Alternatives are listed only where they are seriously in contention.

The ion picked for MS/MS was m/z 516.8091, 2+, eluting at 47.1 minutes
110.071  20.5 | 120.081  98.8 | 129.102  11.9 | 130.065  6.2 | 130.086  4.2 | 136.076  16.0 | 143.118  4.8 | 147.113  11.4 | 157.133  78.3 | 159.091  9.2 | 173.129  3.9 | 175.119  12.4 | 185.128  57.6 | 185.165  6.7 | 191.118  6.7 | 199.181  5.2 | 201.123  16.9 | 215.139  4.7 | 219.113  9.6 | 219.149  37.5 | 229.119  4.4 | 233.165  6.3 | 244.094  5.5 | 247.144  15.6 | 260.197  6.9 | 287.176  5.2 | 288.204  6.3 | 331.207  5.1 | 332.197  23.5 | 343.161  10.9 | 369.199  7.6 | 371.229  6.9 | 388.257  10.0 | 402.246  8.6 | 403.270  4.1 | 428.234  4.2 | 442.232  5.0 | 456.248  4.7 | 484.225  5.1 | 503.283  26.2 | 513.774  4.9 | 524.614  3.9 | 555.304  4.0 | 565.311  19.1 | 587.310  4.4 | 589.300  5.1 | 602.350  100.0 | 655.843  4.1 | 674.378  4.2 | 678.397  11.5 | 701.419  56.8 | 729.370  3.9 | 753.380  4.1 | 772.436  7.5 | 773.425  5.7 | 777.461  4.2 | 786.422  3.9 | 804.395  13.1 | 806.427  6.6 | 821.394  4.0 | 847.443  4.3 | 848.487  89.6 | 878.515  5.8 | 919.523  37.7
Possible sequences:
#1 LAFVVDQLK (0.99)
Mods: none
Theoretical neutral mass: 1031.6015 Da
Intensity explained: 72%
Bond coverage: 8 of 8
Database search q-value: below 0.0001
Measured neutral mass: 1031.604 Da
Stretches of unproven order: none
Ions assigned:
120.08 → F immonium
129.10 → y1-H2O
130.09 → y1-NH3
147.11 → y1
157.13 → a2
185.13 → b2
191.12 → int(AF-CO)
219.11 → int(AF)
219.15 → int(FV-CO)
244.09 → int(DQ)
247.14 → int(FV)
260.20 → y2
332.20 → b3
343.16 → int(VDQ)
371.23 → y3-NH3
388.26 → y3
442.23 → int(VVDQ)
456.25 → int(VDQL)
503.28 → y4
602.35 → y5
701.42 → y6
773.43 → b7
848.49 → y7
919.52 → y8

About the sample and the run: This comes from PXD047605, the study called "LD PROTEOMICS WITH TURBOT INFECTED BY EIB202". Sample organism: Scophthalmus maximus. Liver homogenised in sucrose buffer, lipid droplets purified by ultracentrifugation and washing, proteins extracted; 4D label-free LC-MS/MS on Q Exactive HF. Experimental condition: material: liver lipid droplets; time: 48 hours post-injection; treatment: PBS injection (control). The protease used was trypsin. Fragmentation was carried out by HCD, with Q Exactive HF as the instrument.